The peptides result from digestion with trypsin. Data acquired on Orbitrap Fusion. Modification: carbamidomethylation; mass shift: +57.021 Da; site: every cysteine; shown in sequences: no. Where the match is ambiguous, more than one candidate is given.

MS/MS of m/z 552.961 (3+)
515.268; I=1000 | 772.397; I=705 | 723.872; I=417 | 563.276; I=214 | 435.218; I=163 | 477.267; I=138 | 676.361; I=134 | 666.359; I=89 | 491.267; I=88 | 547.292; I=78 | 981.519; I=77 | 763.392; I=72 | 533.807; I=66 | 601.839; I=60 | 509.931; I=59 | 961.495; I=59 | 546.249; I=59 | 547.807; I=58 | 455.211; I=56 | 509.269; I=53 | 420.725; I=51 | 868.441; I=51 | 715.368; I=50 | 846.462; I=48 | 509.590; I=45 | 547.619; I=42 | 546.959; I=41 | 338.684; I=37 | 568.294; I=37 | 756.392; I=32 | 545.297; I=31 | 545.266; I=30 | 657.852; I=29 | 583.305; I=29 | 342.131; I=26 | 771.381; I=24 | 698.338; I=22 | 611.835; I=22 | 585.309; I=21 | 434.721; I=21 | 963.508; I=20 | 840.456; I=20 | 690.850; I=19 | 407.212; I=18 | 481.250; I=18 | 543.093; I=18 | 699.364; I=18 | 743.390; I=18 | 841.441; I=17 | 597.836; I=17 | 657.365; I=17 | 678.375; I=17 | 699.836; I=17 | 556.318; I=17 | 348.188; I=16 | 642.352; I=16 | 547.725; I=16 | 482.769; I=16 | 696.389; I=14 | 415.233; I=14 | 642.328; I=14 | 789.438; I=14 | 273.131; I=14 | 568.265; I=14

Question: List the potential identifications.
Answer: LPDELKDGLIQSSNK
Reliability: high, 99%
Not ruled out: none

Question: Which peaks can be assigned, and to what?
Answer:
mz,ion
515.268,y14+++
772.397,y14++
723.872,y13++
563.276,y5
435.218,y4
676.361,y6
666.359,y12++
491.267,b9++
547.292,prec-NH3+++
981.519,b9
763.392,y14-H2O++
601.839,y11++
961.495,y9
546.249,y5-NH3
547.807,b10++
455.211,b4
868.441,b8
715.368,y13-NH3++
846.462,y8
546.959,prec-H2O+++
338.684,y6++
568.294,b5
545.297,y10++
545.266,y5-H2O
657.852,y12-NH3++
583.305,int(PDELK)
342.131,int(PDE)
698.338,int(PDELKD)
611.835,b11++
434.721,b8++
963.508,b9-H2O
481.250,y9++
678.375,b6-H2O
348.188,y3
696.389,b6
789.438,y7